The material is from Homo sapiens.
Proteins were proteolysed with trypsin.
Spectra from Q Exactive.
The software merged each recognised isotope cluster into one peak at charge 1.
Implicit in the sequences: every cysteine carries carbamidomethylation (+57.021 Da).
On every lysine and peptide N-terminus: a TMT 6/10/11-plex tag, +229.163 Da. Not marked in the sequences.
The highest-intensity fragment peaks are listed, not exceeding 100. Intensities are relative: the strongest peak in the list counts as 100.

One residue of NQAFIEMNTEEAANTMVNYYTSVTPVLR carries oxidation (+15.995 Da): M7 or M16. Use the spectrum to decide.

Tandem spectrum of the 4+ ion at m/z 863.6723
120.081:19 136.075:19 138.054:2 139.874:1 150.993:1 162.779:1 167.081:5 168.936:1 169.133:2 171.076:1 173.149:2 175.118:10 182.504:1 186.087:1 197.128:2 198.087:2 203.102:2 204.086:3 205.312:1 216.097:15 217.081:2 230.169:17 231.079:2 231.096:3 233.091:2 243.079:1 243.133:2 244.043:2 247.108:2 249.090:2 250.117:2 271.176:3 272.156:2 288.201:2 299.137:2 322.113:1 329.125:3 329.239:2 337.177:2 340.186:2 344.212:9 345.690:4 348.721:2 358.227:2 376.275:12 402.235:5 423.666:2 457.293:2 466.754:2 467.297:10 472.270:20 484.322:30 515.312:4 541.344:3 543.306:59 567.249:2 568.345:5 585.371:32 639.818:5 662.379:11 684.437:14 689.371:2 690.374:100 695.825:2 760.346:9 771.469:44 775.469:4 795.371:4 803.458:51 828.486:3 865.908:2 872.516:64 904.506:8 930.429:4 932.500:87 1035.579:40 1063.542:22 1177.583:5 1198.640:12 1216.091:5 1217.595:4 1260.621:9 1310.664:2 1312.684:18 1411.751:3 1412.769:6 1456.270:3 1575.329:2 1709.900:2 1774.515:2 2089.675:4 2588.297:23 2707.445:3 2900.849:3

The evidence from b7+ at 1063.542 and b8+ at 1177.583 fits M16 and not M7. Site: M16. Peptide: NQAFIEMNTEEAANTM(ox)VNYYTSVTPVLR.

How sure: high
Explained peaks:
ion	m/z
immonium F	120.081
immonium Y	136.075
int. PV-CO	169.133
y1+	175.118
int. AN	186.087
int. PV	197.128
int. NT-H2O	198.087
int. TE-CO	203.102
int. NT	216.097
tag ion	230.169
int. TM(ox)-H2O	231.079
int. TE	231.096
int. IE	243.133
int. M(ox)V	247.108
int. TM(ox)	249.090
y2-NH3+	271.176
y2+	288.201
b1+	344.212
y4-NH3+	467.297
b2+	472.270
y4+	484.322
a3+	515.312
b3+	543.306
y5-NH3+	568.345
y5+	585.371
a4+	662.379
y6+	684.437
b4+	690.374
y7+	771.469
b5+	803.458
y8+	872.516
a6+	904.506
b6+	932.500
y9+	1035.579
b7+	1063.542
b8+	1177.583
y10+	1198.640
b9-H2O+	1260.621
y11+	1312.684
y12+	1411.751